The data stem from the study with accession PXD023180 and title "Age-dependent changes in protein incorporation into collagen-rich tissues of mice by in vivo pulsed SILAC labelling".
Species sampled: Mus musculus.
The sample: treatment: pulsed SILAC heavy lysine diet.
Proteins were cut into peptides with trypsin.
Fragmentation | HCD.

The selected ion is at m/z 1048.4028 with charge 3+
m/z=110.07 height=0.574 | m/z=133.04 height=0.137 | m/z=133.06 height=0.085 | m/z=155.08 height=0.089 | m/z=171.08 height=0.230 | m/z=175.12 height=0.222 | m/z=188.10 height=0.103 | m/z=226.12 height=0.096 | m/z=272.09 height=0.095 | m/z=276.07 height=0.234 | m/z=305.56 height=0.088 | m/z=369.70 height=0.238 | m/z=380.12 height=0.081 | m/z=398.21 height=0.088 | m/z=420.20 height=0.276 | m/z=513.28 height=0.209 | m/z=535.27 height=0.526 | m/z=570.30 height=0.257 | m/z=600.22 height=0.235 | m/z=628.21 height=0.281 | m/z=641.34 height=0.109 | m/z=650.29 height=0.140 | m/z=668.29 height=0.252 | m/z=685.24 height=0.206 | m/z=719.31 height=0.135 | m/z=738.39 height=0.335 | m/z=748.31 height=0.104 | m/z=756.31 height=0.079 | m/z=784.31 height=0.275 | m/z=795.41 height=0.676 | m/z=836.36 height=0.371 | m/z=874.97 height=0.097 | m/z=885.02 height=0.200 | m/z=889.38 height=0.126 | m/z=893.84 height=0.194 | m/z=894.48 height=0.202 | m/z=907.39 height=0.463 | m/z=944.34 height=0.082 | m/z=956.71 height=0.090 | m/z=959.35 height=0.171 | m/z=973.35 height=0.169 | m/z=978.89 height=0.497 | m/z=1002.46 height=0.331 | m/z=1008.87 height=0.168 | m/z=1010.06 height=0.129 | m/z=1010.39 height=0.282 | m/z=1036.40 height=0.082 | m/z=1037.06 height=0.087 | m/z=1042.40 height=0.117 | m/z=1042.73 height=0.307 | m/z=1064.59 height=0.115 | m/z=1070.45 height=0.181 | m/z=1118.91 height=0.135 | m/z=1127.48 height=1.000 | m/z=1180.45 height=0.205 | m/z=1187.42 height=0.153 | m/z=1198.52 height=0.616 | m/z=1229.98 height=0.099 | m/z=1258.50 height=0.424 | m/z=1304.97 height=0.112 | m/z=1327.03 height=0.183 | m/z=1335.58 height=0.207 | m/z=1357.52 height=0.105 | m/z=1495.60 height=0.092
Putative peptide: DC[Carbamidomethyl]SQHGVC[Carbamidomethyl]QDGLC[Carbamidomethyl]MC[Carbamidomethyl]HAGYAGEDC[Carbamidomethyl]SIR 99%
PTMs: carbamidomethylation on C2, carbamidomethylation on C8, carbamidomethylation on C13, carbamidomethylation on C15 and carbamidomethylation on C24
Monoisotopic mass: 3142.1878 Da
Error: -0.4 ppm
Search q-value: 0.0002
From protein: Tenascin XB (Tnxb, A0A5F8MPH8)
Location: 580-606
Protein's organism: Mus musculus
Neutral mass: 3142.187 Da
Order not shown by the fragments: S3-Q4, G11-L12, C13-M14, G21-E22, C24-I26
Fragment annotation: y10 1127.48 | y11 1198.52 | imm H 110.07 | y4 535.27 | y17++ 978.89 | y8 907.39 | y22++ 1258.50 | y7 836.36 | parent-NH3+++ 1042.73 | y26+++ 13C 1010.39 | b5 628.21 | b7 784.31 | y12++ 668.29 | a5 600.22 | b2 276.07 | y1 175.12 | y12 1335.58 | b6 685.24 | y20++ 1180.45 | y15++ 893.84 | y23++ 1327.03 | y9 1070.45 | b16++ 973.35 | b17++ 1008.87 | b10 1187.42 | y5 650.29 | imm C(cam) 133.04 | b19++ 1118.91 | y26+++ 1010.06 | y8-H2O 889.38 | parent-H2O+++ 1042.40 | b23++ 1304.97 | b12 1357.52 | y13++ 748.31 | y21++ 1229.98 | y13 1495.60 | y25+++ 956.71 | y18++ 1036.40 | b8 944.34 | a7 756.31